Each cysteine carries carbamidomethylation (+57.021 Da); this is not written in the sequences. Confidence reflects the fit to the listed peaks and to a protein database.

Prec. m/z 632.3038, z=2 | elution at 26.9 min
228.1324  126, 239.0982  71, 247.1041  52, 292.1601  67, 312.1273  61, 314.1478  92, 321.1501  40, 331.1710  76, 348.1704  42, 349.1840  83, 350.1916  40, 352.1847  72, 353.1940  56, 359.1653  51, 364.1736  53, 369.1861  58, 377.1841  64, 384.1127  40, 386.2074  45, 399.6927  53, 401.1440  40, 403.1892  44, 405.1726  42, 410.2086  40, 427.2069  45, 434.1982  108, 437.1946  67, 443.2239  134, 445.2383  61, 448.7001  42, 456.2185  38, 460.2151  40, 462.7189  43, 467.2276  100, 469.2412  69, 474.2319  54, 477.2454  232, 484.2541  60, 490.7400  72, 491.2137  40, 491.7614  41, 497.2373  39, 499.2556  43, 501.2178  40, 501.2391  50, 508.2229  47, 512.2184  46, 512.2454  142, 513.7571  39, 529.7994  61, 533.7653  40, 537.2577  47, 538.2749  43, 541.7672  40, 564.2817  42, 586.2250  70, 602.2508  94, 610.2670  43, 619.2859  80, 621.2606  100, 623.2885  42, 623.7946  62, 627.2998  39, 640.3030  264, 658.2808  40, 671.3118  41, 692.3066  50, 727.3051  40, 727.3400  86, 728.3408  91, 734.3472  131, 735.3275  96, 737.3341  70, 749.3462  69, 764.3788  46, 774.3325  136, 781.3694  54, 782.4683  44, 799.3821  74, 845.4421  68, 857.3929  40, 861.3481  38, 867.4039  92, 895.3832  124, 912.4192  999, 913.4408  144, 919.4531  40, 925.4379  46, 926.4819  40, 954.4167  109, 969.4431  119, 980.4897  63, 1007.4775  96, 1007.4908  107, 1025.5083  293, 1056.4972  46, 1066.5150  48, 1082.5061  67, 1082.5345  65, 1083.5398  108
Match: YKGYGASANIGY
Conf.: near certain
Modifications: none | Formula: C58H82N14O18 | Monoisotopic mass: 1262.5932 Da | Mass error: -0.1 ppm | Cleavages seen: 9 of 11 | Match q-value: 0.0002 | Species: Caulobacter vibrioides
Peak labels: 239.0982 (y2); 292.1601 (b2); 331.1710 (b3-H2O); 349.1840 (b3); 352.1847 (y3); 364.1736 (b7^2); 399.6927 (b8^2); 484.2541 (a4); 512.2454 (b4); 537.2577 (y5); 541.7672 (b11^2); 623.2885 (prec-H2O^2); 623.7946 (prec-NH3^2); 640.3030 (b6); 727.3400 (b7); 734.3472 (y8-H2O); 735.3275 (y8-NH3); 895.3832 (b9-NH3); 912.4192 (b9); 954.4167 (y10-H2O); 1007.4908 (b10-H2O); 1025.5083 (b10); 1082.5345 (b11)

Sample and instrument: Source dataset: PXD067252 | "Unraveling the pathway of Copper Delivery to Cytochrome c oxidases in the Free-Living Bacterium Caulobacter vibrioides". Sampled organism(s): Caulobacter vibrioides NA1000. Sample conditions: strain: NA1000; material: whole cells. The protein sample was treated with trypsin for digestion. For these measurements the instrument was timsTOF Pro.